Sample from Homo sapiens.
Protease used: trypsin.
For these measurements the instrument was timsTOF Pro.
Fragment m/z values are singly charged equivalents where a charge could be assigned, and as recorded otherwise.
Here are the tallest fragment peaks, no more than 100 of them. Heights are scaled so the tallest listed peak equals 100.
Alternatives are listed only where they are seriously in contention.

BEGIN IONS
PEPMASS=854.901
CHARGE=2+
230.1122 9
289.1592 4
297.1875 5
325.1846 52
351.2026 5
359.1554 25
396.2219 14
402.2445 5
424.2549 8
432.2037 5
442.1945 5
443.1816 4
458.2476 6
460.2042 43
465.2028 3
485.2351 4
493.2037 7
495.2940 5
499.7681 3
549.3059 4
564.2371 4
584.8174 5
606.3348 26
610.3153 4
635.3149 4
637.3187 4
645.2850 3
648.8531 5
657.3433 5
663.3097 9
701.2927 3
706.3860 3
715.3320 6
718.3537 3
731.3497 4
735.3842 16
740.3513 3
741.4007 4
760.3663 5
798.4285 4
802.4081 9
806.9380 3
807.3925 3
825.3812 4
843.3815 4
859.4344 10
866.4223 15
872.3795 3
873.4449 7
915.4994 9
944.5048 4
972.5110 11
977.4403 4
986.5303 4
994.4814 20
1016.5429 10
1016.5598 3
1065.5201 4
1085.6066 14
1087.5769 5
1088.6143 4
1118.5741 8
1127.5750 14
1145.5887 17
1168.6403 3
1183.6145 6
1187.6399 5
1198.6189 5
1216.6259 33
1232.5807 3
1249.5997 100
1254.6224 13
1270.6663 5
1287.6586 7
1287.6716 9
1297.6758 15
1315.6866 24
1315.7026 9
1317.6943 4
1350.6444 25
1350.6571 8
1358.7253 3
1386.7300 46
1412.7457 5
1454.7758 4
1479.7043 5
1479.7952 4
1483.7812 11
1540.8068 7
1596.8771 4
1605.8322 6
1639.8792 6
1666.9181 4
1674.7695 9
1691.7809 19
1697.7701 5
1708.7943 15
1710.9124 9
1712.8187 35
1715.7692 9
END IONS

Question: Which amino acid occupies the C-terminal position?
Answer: It is arginine (R).

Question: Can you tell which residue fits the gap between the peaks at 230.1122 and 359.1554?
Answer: Gap 129.0432: glutamate (E), residue mass 129.0426.

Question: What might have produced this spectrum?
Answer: TQETPSAQMEGFLNR [very high]

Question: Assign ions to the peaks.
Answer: 230.1122: b2, 289.1592: y2, 359.1554: b3, 402.2445: y3, 442.1945: b4-H2O, 443.1816: b4-NH3, 460.2042: b4, 549.3059: y4, 606.3348: y5, 715.3320: b7, 718.3537: y6-NH3, 731.3497: y13-H2O++, 735.3842: y6, 740.3513: y13++, 825.3812: b8-H2O, 843.3815: b8, 866.4223: y7, 977.4403: y8-NH3, 994.4814: y8, 1065.5201: y9, 1232.5807: y11-NH3, 1249.5997: y11, 1350.6444: y12, 1479.7043: y13, 1708.7943: precursor

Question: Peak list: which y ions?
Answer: y2, y3, y4, y5, y6, y7, y8, y9, y11, y12 and y13.

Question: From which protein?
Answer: Spectrin beta chain, non-erythrocytic 1 (SPTBN1, Q01082), residues 2192 to 2206.

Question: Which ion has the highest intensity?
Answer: Ion y11 is the peak at m/z 1249.5997: the last 11 residues (PSAQMEGFLNR), charge 1+.